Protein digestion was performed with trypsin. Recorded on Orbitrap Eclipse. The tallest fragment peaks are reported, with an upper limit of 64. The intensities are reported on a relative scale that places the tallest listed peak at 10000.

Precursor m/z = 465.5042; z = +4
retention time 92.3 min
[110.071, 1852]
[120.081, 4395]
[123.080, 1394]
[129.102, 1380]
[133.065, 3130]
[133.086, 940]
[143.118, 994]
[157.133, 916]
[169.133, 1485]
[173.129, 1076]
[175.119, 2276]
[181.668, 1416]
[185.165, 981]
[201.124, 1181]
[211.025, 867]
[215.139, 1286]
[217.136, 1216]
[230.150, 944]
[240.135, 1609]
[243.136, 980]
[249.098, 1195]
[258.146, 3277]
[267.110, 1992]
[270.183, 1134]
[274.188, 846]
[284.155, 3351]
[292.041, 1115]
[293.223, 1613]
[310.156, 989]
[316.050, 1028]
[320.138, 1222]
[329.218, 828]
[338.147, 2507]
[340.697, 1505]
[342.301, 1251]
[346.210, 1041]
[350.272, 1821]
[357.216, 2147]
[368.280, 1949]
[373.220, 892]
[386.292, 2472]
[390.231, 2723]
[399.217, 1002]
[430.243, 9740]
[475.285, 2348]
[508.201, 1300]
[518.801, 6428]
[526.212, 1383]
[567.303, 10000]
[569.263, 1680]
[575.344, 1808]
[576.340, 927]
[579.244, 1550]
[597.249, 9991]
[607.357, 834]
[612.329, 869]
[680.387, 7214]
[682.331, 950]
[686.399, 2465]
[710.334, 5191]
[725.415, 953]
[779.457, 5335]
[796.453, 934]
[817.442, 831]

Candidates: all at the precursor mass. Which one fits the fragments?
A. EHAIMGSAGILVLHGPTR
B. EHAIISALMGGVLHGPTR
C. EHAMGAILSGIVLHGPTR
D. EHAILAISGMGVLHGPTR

EHAMGAILSGIVLHGPTR, candidate C. A count of matched b and y ions gives 11 for A, 11 for B, 17 for C and 11 for D.

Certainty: secure
Peak assignments: y5 (567.303), b6 (597.249), y4 (430.243), y6 (680.387), y10++ (518.801), y7 (779.457), b7 (710.334), y5++ (284.155), int. LSG (258.146), y7++ (390.231), b3 (338.147), y9++ (475.285), y1 (175.119), int. SGIV (357.216), b2 (267.110), imm H (110.071), y11++ (575.344), int. LSG-H2O (240.135), y6++ (340.697), b5 (526.212), b5-H2O (508.201), b3-H2O (320.138), b2-H2O (249.098), int. LS (201.124), int. GIV (270.183), int. LS-CO (173.129), a3 (310.156), y3 (373.220)